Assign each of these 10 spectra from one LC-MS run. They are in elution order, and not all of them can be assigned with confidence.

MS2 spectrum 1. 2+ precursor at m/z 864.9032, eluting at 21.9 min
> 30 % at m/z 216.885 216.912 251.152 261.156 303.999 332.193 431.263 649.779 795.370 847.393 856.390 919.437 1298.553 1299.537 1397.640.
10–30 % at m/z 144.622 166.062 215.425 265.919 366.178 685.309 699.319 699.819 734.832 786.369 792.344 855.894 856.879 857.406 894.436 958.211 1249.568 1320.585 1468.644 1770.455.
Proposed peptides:
1) IHDVTGRDC[Carbamidomethyl]Q[Deamidated]DVANK: leaning, 80%
Peak identities: 251.152 = b(2), 261.156 = y(2), 332.193 = y(3), 366.178 = b(3), 431.263 = y(4), 649.779 = b(11)++, 699.319 = b(12)++, 699.819 = b(12)++ iso1, 734.832 = b(13)++, 855.894 = parent-H2O++, 856.390 = parent-NH3++, 894.436 = b(8), 1298.553 = b(11), 1468.644 = b(13)

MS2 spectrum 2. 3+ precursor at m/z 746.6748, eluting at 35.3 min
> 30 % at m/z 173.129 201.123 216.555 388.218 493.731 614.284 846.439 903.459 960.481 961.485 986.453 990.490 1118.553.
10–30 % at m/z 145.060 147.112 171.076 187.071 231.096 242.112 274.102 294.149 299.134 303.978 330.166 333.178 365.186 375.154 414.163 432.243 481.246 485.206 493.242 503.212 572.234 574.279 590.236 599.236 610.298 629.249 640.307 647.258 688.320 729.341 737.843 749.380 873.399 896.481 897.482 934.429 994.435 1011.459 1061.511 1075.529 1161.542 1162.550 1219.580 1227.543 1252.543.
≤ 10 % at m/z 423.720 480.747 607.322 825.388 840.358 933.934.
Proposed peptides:
1) GEQGPP[Oxidation]GPAGFP[Oxidation]GAP[Oxidation]GQNGEP[Oxidation]GAK: doubtful, 35%
Peak identities: 147.112 = y(1), 187.071 = b(2), 201.123 = y(2)-NH3, 242.112 = internal-P[Oxidation]GA, 299.134 = internal-P[Oxidation]GQ, 388.218 = y(4), 414.163 = internal-NGEP[Oxidation], 493.242 = internal-PP[Oxidation]GPAG, 493.731 = y(10)++, 574.279 = y(6), 599.236 = internal-P[Oxidation]GQNGE, 614.284 = y(13)++, 688.320 = y(7), 873.399 = y(9), 933.934 = y(20)++, 934.429 = y(20)++ iso1, 986.453 = y(10), 994.435 = b(11)-NH3, 1011.459 = b(11), 1227.543 = y(13), 1252.543 = b(14)

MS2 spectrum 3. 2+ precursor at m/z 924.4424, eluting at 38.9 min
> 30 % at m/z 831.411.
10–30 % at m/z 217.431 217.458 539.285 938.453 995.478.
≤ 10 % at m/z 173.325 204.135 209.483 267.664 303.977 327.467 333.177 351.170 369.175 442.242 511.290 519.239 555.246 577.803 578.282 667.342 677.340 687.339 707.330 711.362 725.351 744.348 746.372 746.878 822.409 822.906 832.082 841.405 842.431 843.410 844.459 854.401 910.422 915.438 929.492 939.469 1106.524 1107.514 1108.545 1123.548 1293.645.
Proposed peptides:
1) GEP[Oxidation]GPTGIQGPPGPAGEEGK: leaning, 70%
Peak identities: 204.135 = y(2), 333.177 = y(3), 369.175 = internal-P[Oxidation]GPT, 519.239 = y(5), 539.285 = internal-P[Oxidation]GPTGI, 555.246 = b(6), 687.339 = y(7), 707.330 = b(8)-H2O, 725.351 = b(8), 744.348 = y(8), 746.372 = y(16)++, 746.878 = y(16)++ iso1, 822.409 = y(18)-H2O++, 822.906 = y(18)-NH3++, 831.411 = y(18)++, 841.405 = y(9), 910.422 = b(10), 915.438 = parent-H2O++, 938.453 = y(10), 995.478 = y(11), 1106.524 = y(12)-NH3, 1123.548 = y(12), 1293.645 = y(14)

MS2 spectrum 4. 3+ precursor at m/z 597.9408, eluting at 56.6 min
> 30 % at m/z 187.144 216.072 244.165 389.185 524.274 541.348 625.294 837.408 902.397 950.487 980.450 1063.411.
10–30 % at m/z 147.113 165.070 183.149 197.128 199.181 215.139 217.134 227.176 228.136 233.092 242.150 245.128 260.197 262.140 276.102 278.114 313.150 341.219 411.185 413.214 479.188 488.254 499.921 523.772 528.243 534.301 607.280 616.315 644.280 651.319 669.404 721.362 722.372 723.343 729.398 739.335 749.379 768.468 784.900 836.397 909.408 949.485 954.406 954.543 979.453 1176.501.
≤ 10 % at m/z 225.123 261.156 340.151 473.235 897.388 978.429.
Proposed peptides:
1) M[Oxidation]QLVQLC[Carbamidomethyl]YN[Deamidated]PDHEK: tentative, 45%
Peak identities: 147.113 = y(1), 276.102 = b(2), 313.150 = y(5)++, 341.219 = internal-QLV, 389.185 = b(3), 413.214 = y(3), 479.188 = internal-PDHE, 488.254 = b(4), 528.243 = y(4), 607.280 = y(5)-H2O, 616.315 = b(5), 625.294 = y(5), 729.398 = b(6), 1063.411 = y(8), 1176.501 = y(9)

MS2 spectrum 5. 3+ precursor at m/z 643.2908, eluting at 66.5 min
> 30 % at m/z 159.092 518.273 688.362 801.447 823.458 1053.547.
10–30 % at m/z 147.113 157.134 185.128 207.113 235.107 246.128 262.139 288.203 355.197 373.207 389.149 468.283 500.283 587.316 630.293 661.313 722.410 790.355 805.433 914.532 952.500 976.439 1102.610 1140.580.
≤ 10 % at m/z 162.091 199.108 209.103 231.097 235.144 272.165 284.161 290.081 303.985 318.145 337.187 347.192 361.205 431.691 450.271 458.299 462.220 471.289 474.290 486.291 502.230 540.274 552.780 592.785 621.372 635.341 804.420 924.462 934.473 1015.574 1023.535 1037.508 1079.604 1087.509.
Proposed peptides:
1) C[Carbamidomethyl]EVLQYSAWEAQDAEK isolated at M+1: confident, 99%
Elemental formula: C83H123N21O30S | Calculated monoisotopic mass: 1925.8465 Da | From protein: NADH dehydrogenase [ubiquinone] 1 alpha subcomplex subunit 10, mitochondrial (NDUFA10, P34942)
Peak identities: 147.113 = y(1), 159.092 = imm W, 290.081 = b(2), 347.192 = y(3), 389.149 = b(3), 462.220 = y(4), 502.230 = b(4), 630.293 = b(5), 661.313 = y(6), 790.355 = y(7), 976.439 = y(8)

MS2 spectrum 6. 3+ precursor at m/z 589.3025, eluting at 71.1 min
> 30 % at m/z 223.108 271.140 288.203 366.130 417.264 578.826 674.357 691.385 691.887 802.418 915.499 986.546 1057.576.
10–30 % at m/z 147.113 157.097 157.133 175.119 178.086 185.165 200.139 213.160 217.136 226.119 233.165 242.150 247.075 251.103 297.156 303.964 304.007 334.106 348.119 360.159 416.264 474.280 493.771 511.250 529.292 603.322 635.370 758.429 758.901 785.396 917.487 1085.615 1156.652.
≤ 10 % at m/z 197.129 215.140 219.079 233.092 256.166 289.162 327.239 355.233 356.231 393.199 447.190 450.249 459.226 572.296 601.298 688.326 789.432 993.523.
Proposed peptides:
1) YSDMIVAAIQAEK[Carbamidomethyl]NR: leaning, 75%
Peak identities: 175.119 = y(1), 185.165 = internal-IV-CO, 213.160 = internal-IV, 219.079 = internal-DM-CO, 223.108 = a(2), 233.092 = b(2)-H2O, 242.150 = internal-IQ, 247.075 = internal-DM, 251.103 = b(2), 256.166 = internal-AAI, 289.162 = y(2), 334.106 = internal-SDM, 348.119 = b(3)-H2O, 355.233 = internal-IVAA, 360.159 = internal-DMI, 366.130 = b(3), 393.199 = y(6)-NH3++, 447.190 = internal-SDMI, 459.226 = internal-DMIV, 474.280 = y(3), 493.771 = y(8)++, 529.292 = y(9)++, 578.826 = y(10)++, 603.322 = y(4), 635.370 = y(11)++, 674.357 = y(5), 691.887 = y(12)-H2O++, 785.396 = y(6)-NH3, 802.418 = y(6), 915.499 = y(7), 986.546 = y(8), 1057.576 = y(9), 1156.652 = y(10)

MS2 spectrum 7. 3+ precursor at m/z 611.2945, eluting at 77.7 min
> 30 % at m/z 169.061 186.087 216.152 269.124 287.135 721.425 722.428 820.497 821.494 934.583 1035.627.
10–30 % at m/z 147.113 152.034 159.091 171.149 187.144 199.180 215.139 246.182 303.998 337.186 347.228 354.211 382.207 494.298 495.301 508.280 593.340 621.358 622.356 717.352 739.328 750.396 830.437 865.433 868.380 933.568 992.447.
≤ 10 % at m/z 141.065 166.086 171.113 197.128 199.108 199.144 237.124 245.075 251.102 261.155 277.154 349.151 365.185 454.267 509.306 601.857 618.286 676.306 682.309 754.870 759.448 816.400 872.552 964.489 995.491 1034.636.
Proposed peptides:
1) APGPASGGSGEVDELFDVK: fairly confident, 90%
Elemental formula: C79H122N20O30 | Calculated monoisotopic mass: 1830.8636 Da | From protein: Coatomer subunit epsilon (COPE, Q28104) | Termini: one end was not made by the enzyme
Peak identities: 147.113 = y(1), 246.182 = y(2), 508.280 = y(4), 621.358 = y(5), 682.309 = b(9), 739.328 = b(10), 750.396 = y(6), 865.433 = y(7), 868.380 = b(11), 964.489 = y(8)

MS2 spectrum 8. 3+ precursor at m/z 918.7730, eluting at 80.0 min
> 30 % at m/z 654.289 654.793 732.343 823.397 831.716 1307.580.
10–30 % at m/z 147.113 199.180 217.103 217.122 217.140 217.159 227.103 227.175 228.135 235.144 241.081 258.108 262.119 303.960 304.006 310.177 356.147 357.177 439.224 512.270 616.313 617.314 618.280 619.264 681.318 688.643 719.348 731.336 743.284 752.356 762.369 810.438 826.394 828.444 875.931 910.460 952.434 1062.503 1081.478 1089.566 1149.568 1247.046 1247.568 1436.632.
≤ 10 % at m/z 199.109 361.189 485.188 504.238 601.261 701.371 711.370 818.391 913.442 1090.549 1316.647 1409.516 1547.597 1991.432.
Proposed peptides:
1) LLGADSATVFNVQEPEEEAANQEYK isolated at M+2: confident, 98%
Elemental formula: C119H182N30O45 | Calculated monoisotopic mass: 2751.2875 Da | From protein: Palladin, cytoskeletal associated protein (PALLD, A0A3Q1LG90)
Peak identities: 147.113 = y(1), 199.180 = a(2), 227.175 = b(2), 310.177 = y(2), 356.147 = internal-EPE, 357.177 = internal-VQE, 361.189 = internal-VFN, 439.224 = y(3), 485.188 = internal-EPEE, 654.289 = y(11)++, 654.793 = y(11)++ iso1, 681.318 = y(5), 711.370 = b(8)-H2O, 752.356 = y(6), 810.438 = b(9)-H2O, 823.397 = y(7), 828.444 = b(9), 952.434 = y(8), 1081.478 = y(9), 1089.566 = b(11), 1307.580 = y(11), 1436.632 = y(12)

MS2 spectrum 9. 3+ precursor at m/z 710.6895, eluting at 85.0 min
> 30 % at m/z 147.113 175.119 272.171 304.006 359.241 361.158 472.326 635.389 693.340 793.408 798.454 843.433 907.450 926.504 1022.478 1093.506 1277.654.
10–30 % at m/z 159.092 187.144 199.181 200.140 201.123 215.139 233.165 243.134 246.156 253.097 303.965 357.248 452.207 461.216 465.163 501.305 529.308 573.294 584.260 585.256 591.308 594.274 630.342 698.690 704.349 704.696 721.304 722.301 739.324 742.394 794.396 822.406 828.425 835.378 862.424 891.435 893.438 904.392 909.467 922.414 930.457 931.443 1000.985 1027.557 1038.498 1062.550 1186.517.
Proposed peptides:
1) QGTWEHISYTQYYLLAR isolated at M+1: confident, 99%
Elemental formula: C99H141N25O28 | Calculated monoisotopic mass: 2128.0378 Da | From protein: Long-chain-fatty-acid--CoA ligase ACSBG1 (ACSBG1, Q2KHW5)
Peak identities: 159.092 = imm W, 175.119 = y(1), 201.123 = internal-IS, 246.156 = y(2), 359.241 = y(3), 361.158 = b(6)-H2O++, 461.216 = b(8)-H2O++, 472.326 = y(4), 635.389 = y(5), 704.349 = parent-H2O+++, 721.304 = b(6)-H2O, 739.324 = b(6), 798.454 = y(6), 835.378 = b(7)-NH3, 922.414 = b(8)-NH3, 926.504 = y(7), 1027.557 = y(8), 1186.517 = b(10)-NH3, 1277.654 = y(10)

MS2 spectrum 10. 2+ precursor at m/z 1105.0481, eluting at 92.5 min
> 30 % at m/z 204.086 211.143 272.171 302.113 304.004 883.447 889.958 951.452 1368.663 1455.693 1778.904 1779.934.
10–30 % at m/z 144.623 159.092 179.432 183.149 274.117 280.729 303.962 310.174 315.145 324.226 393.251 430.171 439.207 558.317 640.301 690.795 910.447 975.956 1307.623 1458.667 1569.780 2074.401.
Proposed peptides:
1) DWQPLISPASTEPAYIEYK isolated at M+1: fairly confident, 90%
Elemental formula: C103H150N22O32 | Calculated monoisotopic mass: 2207.0787 Da | From protein: Disco interacting B (DIP2B, F1MLE1)
Peak identities: 159.092 = imm W, 183.149 = internal-PL-CO, 211.143 = internal-PL, 274.117 = a(2), 302.113 = b(2), 310.174 = y(2), 315.145 = internal-WQ, 324.226 = internal-PLI, 430.171 = b(3), 640.301 = b(5), 883.447 = y(7), 889.958 = y(16)++, 1307.623 = b(12)-H2O, 1368.663 = y(12), 1455.693 = y(13), 1778.904 = y(16)

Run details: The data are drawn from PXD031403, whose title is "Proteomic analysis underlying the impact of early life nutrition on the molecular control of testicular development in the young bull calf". This one is from Bos taurus. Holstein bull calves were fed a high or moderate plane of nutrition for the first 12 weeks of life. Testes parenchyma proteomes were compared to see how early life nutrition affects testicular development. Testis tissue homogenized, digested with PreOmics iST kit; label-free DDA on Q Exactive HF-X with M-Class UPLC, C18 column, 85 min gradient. Sample conditions: material: testes parenchyma. Peptides were produced with trypsin as the protease. Peptide fragmentation: HCD.